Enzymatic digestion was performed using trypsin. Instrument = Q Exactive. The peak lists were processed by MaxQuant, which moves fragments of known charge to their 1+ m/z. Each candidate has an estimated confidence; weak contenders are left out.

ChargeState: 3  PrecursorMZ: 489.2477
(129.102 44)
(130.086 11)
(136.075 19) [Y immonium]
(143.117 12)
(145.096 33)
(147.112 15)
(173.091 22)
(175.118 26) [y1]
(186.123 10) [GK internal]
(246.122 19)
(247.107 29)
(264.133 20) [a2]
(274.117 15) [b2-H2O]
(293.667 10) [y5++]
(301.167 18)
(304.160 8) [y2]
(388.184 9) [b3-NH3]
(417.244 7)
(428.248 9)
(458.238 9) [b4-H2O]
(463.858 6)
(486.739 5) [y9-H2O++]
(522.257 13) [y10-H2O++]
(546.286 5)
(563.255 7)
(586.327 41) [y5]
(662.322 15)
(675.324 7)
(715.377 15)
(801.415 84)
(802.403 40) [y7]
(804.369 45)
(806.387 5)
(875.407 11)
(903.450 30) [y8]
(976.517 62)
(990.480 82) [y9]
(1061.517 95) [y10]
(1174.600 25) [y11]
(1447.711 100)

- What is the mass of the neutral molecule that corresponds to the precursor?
  1464.721 Da, from (m/z − 1.00728) × 3.

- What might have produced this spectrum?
  QYLASTSEGKPER
Conf.: high, 99%
Alternatives: -

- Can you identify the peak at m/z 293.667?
  The m/z 293.667 peak is y5++, meaning the last 5 residues (GKPER), charge 2+.

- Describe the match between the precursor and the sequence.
  Calculated m/z 489.2476 implies an error of +0.3 ppm.